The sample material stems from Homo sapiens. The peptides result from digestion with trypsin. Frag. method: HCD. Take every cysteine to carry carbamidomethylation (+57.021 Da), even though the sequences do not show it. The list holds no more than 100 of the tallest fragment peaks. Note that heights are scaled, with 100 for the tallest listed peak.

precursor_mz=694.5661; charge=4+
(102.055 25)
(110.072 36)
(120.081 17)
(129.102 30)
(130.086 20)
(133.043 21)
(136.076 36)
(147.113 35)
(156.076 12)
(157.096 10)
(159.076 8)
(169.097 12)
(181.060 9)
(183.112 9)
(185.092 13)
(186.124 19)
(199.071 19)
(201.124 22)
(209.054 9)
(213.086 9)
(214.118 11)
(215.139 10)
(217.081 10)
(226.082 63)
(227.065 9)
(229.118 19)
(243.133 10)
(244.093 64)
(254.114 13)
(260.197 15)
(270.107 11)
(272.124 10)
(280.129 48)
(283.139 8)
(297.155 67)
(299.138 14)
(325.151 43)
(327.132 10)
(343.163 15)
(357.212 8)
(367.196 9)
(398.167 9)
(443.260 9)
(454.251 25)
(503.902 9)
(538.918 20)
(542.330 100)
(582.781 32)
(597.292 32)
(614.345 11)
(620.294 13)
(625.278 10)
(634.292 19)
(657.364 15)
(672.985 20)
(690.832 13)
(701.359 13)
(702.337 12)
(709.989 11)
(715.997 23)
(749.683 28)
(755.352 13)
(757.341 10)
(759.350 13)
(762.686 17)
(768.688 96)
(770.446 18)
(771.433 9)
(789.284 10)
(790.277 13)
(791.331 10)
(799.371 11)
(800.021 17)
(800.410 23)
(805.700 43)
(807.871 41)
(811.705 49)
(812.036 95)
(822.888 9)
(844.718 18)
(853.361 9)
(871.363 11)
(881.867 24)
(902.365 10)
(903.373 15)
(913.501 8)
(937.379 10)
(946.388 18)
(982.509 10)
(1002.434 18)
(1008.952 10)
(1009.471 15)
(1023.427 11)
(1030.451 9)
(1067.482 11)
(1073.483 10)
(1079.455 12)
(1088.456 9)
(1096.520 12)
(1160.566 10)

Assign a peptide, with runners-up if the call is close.
ENVEGTECNVCREGSFHLDPANLK
Certainty: near certain, 99%
Other possibilities: none found

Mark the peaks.
102.055 a1; 110.072 imm. H; 120.081 imm. F; 129.102 y1-H2O; 130.086 y1-NH3; 133.043 imm. C(cam); 147.113 y1; 226.082 b2-H2O; 227.065 b2-NH3; 244.093 b2; 260.197 y2; 283.139 internal PAN; 325.151 b3-H2O; 343.163 b3; 357.212 y3-NH3; 398.167 internal DPAN; 454.251 y8 2+; 542.330 y5; 657.364 y6; 672.985 y17 3+; 715.997 y18 3+; 749.683 y19 3+; 768.688 y20 3+; 770.446 y7; 811.705 y21 3+; 812.036 y21 3+ isotope; 844.718 y22 3+; 1073.483 y18 2+